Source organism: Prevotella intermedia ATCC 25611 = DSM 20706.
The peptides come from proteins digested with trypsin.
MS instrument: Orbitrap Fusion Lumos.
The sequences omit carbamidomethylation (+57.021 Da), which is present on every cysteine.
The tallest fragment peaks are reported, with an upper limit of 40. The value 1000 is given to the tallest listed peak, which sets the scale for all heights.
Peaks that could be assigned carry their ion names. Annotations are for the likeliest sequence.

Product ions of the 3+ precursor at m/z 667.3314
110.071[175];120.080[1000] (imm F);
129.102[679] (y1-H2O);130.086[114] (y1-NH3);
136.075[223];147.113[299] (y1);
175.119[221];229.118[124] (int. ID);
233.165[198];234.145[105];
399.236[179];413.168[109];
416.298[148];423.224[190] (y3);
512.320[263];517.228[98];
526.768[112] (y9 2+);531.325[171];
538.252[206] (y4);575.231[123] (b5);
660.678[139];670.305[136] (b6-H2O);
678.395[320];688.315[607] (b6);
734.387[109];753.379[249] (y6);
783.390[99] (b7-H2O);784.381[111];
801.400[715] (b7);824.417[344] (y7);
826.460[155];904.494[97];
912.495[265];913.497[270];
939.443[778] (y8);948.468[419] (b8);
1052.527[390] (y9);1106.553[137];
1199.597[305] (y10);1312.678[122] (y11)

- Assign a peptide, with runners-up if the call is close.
  KEDDSILFIDASKDFEK (99%)

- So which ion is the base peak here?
  The signal at m/z 120.080 is annotated imm F: the immonium ion of phenylalanine.

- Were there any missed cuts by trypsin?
  2, after K1 and K13.

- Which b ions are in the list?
  b5, b6, b7 and b8.